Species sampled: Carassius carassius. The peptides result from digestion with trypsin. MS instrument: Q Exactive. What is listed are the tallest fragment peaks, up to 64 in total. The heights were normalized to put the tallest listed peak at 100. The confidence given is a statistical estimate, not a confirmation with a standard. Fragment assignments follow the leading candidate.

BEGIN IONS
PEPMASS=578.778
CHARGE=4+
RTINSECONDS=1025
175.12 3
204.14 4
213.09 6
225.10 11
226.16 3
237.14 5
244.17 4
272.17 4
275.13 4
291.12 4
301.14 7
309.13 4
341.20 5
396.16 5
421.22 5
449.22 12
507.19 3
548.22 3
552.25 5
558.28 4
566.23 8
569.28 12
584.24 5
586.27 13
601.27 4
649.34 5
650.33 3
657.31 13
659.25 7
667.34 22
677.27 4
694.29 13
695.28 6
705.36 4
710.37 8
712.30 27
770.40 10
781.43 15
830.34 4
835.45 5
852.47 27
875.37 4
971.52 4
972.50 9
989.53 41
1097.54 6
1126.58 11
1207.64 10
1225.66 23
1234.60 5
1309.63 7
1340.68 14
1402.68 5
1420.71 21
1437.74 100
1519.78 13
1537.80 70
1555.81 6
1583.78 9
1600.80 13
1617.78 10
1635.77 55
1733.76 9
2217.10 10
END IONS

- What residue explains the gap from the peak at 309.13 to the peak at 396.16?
  Observed difference: 87.03. Matching residue: serine (S). Residue mass: 87.03.

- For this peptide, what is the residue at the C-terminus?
  Lysine (K)

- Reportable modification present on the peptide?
  No, nothing to report.

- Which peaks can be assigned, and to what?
  y2 = 204.14 | y3 = 341.20 | y5 = 569.28 | y7 = 781.43 | y8 = 852.47 | y9 = 989.53 | y10 = 1126.58 | y11 = 1225.66 | y12 = 1340.68 | y13 = 1437.74 | y14 = 1600.80 | b3 = 309.13 | b4 = 396.16 | b6 = 584.24 | b7 = 712.30 | b8 = 875.37 | y5-NH3 = 552.25 | y8-NH3 = 835.45 | y9-NH3 = 972.50 | y13-NH3 = 1420.71 | y13-H2O 2+ = 710.37 | y14-NH3 = 1583.78 | b3-H2O = 291.12 | b6-H2O = 566.23 | b7-H2O = 694.29 | b7-NH3 = 695.28 | int(PD) = 213.09 | int(HS) = 225.10 | int(VH) = 237.14 | int(HH) = 275.13 | int(PDVH) = 449.22 | int(PDVHH) = 586.27 | int(PDVHHA) = 657.31

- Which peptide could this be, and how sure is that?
  1. GNHSSTQYPDVHHAIVNNHGK (confident, 99%)

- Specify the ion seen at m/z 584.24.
  The peak at m/z 584.24 is the ion b6, which here means the first 6 residues (GNHSST), charge 1+.

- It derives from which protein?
  Malate dehydrogenase (LOC113046895, A0A6P6JXP0, Carassius auratus), residues 202 to 222.